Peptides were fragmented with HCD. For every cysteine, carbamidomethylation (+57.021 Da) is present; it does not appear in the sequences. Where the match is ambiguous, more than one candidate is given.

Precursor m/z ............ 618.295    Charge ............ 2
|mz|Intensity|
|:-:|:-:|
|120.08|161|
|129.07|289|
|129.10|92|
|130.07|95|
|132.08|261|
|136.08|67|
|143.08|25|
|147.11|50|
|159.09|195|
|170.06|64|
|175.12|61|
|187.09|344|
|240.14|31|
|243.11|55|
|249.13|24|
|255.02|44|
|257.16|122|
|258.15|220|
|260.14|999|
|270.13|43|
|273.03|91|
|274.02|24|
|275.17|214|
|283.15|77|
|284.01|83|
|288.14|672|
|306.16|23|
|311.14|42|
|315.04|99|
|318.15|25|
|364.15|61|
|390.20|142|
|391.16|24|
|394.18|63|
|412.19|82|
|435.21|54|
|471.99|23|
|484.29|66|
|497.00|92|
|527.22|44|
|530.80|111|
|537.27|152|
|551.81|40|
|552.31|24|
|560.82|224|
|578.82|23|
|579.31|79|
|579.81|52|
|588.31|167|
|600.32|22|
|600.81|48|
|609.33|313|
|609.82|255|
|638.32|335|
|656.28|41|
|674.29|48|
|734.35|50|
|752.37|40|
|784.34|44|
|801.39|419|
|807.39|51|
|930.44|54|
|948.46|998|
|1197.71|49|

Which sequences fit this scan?
TWFYTFDQK
Certainty: 99%

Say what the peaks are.
147.11  y1
275.17  y2
390.20  y3
537.27  y4
638.32  y5
801.39  y6
948.46  y7
288.14  b2
435.21  b3
129.10  y1-18
257.16  y2-18
258.15  y2-17
930.44  y7-18
270.13  b2-18
260.14  a2
249.13  internal TF
283.15  internal FY-28
311.14  internal FY
364.15  internal TFD
391.16  internal FDQ
394.18  internal FYT-18
412.19  internal FYT
527.22  internal YTFD
120.08  Imm-F
136.08  Imm-Y
159.09  Imm-W

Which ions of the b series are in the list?
b2 and b3.

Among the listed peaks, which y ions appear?
y1, y2, y3, y4, y5, y6 and y7.

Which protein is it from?
CD48 antigen (CD48, P09326), residues 57 to 65.

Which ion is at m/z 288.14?
m/z 288.14 is identified as b2, representing the first 2 residues (TW), charge 1+.